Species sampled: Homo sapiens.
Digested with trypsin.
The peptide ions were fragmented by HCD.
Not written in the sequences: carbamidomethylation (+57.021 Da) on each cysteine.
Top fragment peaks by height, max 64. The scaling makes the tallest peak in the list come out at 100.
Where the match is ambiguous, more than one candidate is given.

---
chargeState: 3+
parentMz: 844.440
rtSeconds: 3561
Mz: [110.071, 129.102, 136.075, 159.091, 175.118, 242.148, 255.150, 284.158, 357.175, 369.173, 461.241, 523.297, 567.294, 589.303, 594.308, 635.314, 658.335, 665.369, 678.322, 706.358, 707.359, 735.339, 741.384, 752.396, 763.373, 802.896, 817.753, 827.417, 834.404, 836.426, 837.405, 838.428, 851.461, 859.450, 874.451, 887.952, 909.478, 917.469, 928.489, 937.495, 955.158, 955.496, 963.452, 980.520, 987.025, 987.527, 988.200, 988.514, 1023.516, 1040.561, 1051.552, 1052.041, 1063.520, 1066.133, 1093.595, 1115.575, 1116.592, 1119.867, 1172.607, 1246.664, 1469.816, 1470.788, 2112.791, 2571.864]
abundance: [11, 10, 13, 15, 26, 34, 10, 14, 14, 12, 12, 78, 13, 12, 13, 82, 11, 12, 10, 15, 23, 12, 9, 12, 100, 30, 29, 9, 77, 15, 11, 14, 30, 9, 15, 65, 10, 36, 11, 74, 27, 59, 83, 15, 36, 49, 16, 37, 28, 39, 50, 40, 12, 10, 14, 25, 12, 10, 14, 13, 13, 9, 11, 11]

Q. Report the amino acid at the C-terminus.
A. Arginine, written R.

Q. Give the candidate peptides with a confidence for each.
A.
- STLQEVVGIRSDLAVEAGAPYAER	99%

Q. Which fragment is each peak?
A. y7 763.37; y9 963.45; y5 635.31; y8 834.40; y18(2+) 937.50; y17(2+) 887.95; y20(2+) 1051.55; y19(2+)+i 987.53; b20-H2O(2+) 988.51; y19(2+) 987.03; int(LQ) 242.15; y15(2+) 802.90; y1 175.12; y21(2+) 1115.58; y6 706.36; parent-H2O(3+) 838.43; b3-H2O 284.16; int(QEV) 357.18; y12 1246.66; y11(2+) 567.29; immonium Y 136.08; b14 1469.82; y18-H2O(2+) 928.49; b6 658.34; y16(2+) 859.45

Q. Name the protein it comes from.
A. Immunoglobulin superfamily member 8 (IGSF8, Q969P0), residues 214 to 237.

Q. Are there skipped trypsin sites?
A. 1, located after R10.